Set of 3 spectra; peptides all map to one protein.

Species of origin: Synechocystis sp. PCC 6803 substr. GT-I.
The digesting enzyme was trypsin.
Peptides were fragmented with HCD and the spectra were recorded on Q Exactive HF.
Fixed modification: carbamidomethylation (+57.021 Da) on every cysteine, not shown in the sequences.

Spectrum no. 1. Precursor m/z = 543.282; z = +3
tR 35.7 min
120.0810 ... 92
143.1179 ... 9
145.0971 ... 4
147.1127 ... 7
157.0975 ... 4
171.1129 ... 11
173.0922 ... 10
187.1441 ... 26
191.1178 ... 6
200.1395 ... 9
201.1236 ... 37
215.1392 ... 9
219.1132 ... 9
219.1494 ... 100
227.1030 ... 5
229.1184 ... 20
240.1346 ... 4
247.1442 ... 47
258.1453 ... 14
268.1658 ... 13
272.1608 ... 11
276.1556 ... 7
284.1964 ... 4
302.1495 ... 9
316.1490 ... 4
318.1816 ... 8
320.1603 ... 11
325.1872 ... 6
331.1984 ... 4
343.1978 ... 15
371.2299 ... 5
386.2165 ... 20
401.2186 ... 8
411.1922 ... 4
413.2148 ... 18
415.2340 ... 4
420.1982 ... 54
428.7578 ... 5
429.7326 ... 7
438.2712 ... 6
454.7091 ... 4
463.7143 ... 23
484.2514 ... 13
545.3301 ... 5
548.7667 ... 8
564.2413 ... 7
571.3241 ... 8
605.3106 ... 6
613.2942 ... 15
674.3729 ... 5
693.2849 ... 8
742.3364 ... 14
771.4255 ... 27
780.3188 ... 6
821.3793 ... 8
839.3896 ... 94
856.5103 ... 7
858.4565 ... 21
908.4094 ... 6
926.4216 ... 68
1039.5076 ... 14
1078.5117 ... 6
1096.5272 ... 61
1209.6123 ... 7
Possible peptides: {"VFATIGLSPEEAHEK": "very strong"}
Peak annotations:
y1	147.1127
y2	276.1556
y3	413.2148
y4	484.2514
y5	613.2942
y6	742.3364
y7	839.3896
y7(2+)	420.1982
y8	926.4216
y8(2+)	463.7143
y9	1039.5076
y10	1096.5272
y10(2+)	548.7667
y11	1209.6123
y11(2+)	605.3106
b2	247.1442
b3	318.1816
y2-H2O	258.1453
y7-H2O	821.3793
y7-H2O(2+)	411.1922
y8-H2O	908.4094
y8-H2O(2+)	454.7091
y10-H2O	1078.5117
b4-H2O	401.2186
b6-H2O	571.3241
a2	219.1494
internal-IG-CO	143.1179
internal-AT-CO	145.0971
internal-IG	171.1129
internal-AT	173.0922
internal-TI-CO	187.1441
internal-FA-CO	191.1178
internal-LS	201.1236
internal-TI	215.1392
internal-FA	219.1132
internal-PE	227.1030
internal-TIG	272.1608
internal-IGL	284.1964
internal-FAT-H2O	302.1495
internal-FAT	320.1603
internal-ATIG	343.1978
internal-IGLS	371.2299
internal-PEEAH	564.2413
internal-PEEAHE	693.2849
immonium F	120.0810

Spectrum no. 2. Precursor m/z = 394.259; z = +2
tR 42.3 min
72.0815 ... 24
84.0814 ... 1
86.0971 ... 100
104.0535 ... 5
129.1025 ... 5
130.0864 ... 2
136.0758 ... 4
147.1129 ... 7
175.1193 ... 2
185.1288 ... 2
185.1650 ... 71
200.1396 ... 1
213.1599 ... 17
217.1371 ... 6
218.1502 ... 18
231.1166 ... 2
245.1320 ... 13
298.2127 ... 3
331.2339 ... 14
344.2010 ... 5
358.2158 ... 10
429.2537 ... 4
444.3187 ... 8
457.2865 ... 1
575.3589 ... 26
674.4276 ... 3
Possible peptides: {"LVMLLAK": "very strong"}
Peak annotations:
y1	147.1129
y2	218.1502
y3	331.2339
y4	444.3187
y5	575.3589
y6	674.4276
b2	213.1599
b3	344.2010
b4	457.2865
y1-H2O	129.1025
y1-NH3	130.0864
y2-H2O	200.1396
a2	185.1650
internal-LA	185.1288
internal-ML-CO	217.1371
internal-VM	231.1166
internal-ML	245.1320
internal-LLA	298.2127
internal-MLL	358.2158
internal-MLLA	429.2537
immonium V	72.0815
immonium K-NH3	84.0814
immonium L/I	86.0971
immonium M	104.0535

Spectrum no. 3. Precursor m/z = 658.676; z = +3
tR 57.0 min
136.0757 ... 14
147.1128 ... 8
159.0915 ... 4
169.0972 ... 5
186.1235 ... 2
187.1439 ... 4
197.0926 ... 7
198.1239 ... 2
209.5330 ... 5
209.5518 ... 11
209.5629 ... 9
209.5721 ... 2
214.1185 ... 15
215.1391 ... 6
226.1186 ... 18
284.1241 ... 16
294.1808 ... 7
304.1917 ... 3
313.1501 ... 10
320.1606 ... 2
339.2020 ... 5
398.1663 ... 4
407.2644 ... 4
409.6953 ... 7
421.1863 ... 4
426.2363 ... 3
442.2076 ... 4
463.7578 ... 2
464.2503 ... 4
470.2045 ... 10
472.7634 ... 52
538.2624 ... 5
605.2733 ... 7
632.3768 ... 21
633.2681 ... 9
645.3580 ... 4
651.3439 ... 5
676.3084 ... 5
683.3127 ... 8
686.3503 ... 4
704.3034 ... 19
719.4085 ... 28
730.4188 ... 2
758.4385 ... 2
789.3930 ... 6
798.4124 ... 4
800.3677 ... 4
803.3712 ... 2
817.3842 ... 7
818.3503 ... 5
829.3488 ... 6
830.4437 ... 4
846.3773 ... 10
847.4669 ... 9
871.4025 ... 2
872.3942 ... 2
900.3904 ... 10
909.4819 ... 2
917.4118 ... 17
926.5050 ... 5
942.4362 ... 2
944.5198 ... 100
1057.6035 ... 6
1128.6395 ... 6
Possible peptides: {"VNPGEWYALPQSPQLFK": "very strong"}
Peak annotations:
y1	147.1128
y2	294.1808
y3	407.2644
y5	632.3768
y6	719.4085
y7	847.4669
y8	944.5198
y8(2+)	472.7634
y9	1057.6035
y10	1128.6395
b2	214.1185
b6	683.3127
b7	846.3773
b8	917.4118
y7-NH3	830.4437
y8-H2O	926.5050
y8-H2O(2+)	463.7578
y8-NH3(2+)	464.2503
b2-NH3	197.0926
b7-NH3	829.3488
b8-NH3	900.3904
a2	186.1235
internal-PQ-CO	198.1239
internal-PQ	226.1186
internal-PGE	284.1241
internal-PQS	313.1501
internal-LPQ	339.2020
internal-NPGE	398.1663
internal-WYA	421.1863
internal-LPQS	426.2363
internal-PGEW	470.2045
internal-PQSPQ	538.2624
internal-PGEWY	633.2681
internal-PQSPQL	651.3439
internal-PGEWYA	704.3034
immonium Y	136.0757
immonium W	159.0915

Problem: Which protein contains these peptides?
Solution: Aspartate--tRNA(Asp/Asn) ligase (aspS, P73851).

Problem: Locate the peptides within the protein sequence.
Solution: VNPGEWYALPQSPQLFK (189-205), VFATIGLSPEEAHEK (505-519), LVMLLAK (544-550).

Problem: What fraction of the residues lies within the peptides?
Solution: 39 of 599 amino acid residues (7%).